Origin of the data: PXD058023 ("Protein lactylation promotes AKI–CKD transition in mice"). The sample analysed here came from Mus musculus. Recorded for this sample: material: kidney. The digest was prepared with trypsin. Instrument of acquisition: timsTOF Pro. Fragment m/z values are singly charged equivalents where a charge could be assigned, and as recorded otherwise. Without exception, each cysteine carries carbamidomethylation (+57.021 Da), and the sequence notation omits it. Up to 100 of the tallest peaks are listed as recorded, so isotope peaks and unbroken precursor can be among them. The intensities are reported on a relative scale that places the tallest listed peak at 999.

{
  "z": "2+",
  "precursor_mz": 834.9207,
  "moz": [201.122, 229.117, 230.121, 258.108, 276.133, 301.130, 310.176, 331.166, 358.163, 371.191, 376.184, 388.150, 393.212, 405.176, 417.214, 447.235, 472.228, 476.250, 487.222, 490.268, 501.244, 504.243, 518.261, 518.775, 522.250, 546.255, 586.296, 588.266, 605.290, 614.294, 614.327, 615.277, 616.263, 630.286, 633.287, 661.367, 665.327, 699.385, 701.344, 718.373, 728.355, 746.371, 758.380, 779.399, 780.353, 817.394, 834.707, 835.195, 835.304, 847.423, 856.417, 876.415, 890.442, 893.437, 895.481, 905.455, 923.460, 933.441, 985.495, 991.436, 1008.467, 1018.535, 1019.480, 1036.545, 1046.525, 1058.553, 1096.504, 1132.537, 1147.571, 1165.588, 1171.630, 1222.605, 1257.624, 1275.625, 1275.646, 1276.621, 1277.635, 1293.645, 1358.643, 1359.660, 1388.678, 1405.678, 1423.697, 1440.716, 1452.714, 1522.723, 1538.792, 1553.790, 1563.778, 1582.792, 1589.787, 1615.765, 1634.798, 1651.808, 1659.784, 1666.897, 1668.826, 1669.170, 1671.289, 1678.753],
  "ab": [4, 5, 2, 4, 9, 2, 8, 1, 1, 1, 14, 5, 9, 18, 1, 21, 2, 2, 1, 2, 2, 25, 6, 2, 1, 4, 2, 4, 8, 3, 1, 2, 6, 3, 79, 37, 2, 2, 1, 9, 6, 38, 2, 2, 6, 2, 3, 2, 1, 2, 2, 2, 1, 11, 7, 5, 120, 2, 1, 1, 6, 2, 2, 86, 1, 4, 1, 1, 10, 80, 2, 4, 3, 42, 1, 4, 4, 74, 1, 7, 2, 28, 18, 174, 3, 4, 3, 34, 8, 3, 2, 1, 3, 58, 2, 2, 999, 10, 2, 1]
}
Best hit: DIFQEIFDK(+86.04)HYK
Estimated confidence: fairly confident
Mods: hydroxyisobutyrylation on K9
Molecular formula: C79H113N17O23
Monoisotopic mass: 1667.8195 Da
Precursor error: +4.4 ppm
Intensity explained: 90%
Bonds covered: 11 of 11
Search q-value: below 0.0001
Protein: Isocitrate dehydrogenase [NADP], mitochondrial (Idh2, P54071)
Measured neutral mass: 1667.827 Da
Matched peaks:
201.122	a2
229.117	b2
258.108	internal QE
276.133	internal FQ
301.130	internal HY
310.176	y2
371.191	internal QEI
376.184	b3
405.176	internal FQE
447.235	y3
476.250	a4
487.222	b4-NH3
504.243	b4
518.261	internal IFQE
518.775	y7++
605.290	a5
614.294	internal FDK(+86.04)H
615.277	b5-H2O
616.263	b5-NH3
630.286	internal DK(+86.04)HY
633.287	b5
661.367	y4
718.373	a6
728.355	b6-H2O
746.371	b6
758.380	y5-H2O
876.415	b7-NH3
893.437	b7
905.455	y6-H2O
923.460	y6
991.436	b8-NH3
1008.467	b8
1018.535	y7-H2O
1036.545	y7
1147.571	y8-H2O
1165.588	y8
1222.605	b9
1275.625	y9-H2O
1276.621	y9-H2O isotope
1277.635	y9-H2O 2nd isotope
1293.645	y9
1359.660	b10
1423.697	y10-NH3
1440.716	y10
1522.723	b11
1553.790	y11
1668.826	prec